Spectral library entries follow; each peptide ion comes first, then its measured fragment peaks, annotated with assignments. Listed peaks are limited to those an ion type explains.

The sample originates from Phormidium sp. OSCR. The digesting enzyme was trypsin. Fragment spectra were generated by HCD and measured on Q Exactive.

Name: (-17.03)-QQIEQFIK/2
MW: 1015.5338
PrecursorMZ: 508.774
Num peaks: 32
84.045 20 a1
84.081 12 imm. K-NH3
86.097 100 imm. L/I
101.071 3 imm. Q
102.055 4 imm. E
120.081 14 imm. F
129.102 10 y1-H2O
130.086 14 y1-NH3
147.113 26 y1
212.103 8 a2
215.139 4 int IE-CO
223.071 3 b2-NH3
233.165 4 int FI-CO
240.098 30 b2
243.133 7 int IE
258.108 4 int EQ
260.197 9 y2
261.159 3 int FI
276.133 1 int QF
325.186 8 a3
353.181 9 b3
371.194 3 int QIE
387.165 3 int EQF-H2O
389.219 2 int QFI
405.175 4 int EQF
407.265 10 y3
482.224 3 b4
517.313 3 y4-H2O
535.324 8 y4
646.353 5 y5-H2O
664.366 18 y5
777.447 5 y6
Estimated probability: 0.99

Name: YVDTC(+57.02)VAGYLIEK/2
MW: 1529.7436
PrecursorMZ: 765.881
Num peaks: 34
129.102 11 y1-H2O
130.086 6 y1-NH3
133.043 4 imm. C(cam)
136.076 100 imm. Y
143.118 4 int VA-CO
147.113 11 y1
171.112 4 int VA
215.138 6 int IE-CO
217.082 10 int DT
227.174 4 int LI
228.134 2 int VAG
235.144 100 a2
243.134 10 int IE
258.145 10 y2-H2O
262.085 4 int TC(+57.02)
263.139 28 b2
276.155 11 y2
292.131 4 int AGY
331.141 10 int C(+57.02)VA
334.175 4 int GYL
377.113 4 int DTC(+57.02)
378.166 13 b3
389.238 11 y3
405.212 6 int AGYL
461.204 4 b4-H2O
476.179 2 int VDTC(+57.02)
502.327 11 y4
665.382 4 y5
722.409 22 y6
793.444 31 y7
892.510 17 y8
1052.542 18 y9
1153.593 15 y10
1268.619 38 y11
Estimated probability: 0.99

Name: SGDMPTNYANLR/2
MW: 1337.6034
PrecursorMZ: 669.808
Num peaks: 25
104.053 6 imm. M
117.066 1 a2
136.075 7 imm. Y
145.061 9 b2
171.113 5 int PT-CO
175.119 13 y1
188.103 4 int TN-CO
199.108 6 int PT
216.098 3 int TN
260.087 100 b3
288.203 3 y2
313.151 2 int PTN
391.127 3 b4
402.245 4 y3
465.740 2 y8-H2O²⁺
466.237 2 y8-NH3²⁺
473.283 14 y4
474.748 19 y8²⁺
540.268 5 y9²⁺
636.346 9 y5
750.388 14 y6
851.437 18 y7
930.475 3 y8-H2O
931.471 5 y8-NH3
948.489 85 y8
Estimated probability: 0.99

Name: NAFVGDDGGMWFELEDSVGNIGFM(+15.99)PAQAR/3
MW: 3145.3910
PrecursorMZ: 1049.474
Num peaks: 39
243.132 4 int EL
246.155 6 y2
271.140 2 int VGN
277.117 4 int FE
285.154 4 int GNI
297.154 4 int PAQ
305.160 4 a3
315.143 2 b3-H2O
316.128 3 b3-NH3
333.155 38 b3
358.160 3 int LED
374.214 4 y3
432.223 9 b4
463.195 3 int WFE
525.279 5 y5-NH3
542.303 71 y5
673.343 32 y13-H2O²⁺
833.339 2 b9
836.404 17 y7
876.396 2 y8-NH3
893.427 100 y8
936.379 2 a10
946.361 3 b10-H2O
947.363 4 b10-NH3
964.372 5 b10
1006.513 12 y9
1120.555 9 y10
1133.431 3 b11-NH3
1150.459 7 b11
1160.553 5 y11-NH3
1177.573 39 y11
1276.650 5 y12
1280.501 3 b12-NH3
1297.513 4 b12
1363.688 4 y13
1426.575 6 b13
1478.696 5 y14
1539.641 3 b14
1607.738 3 y15
Estimated probability: 0.99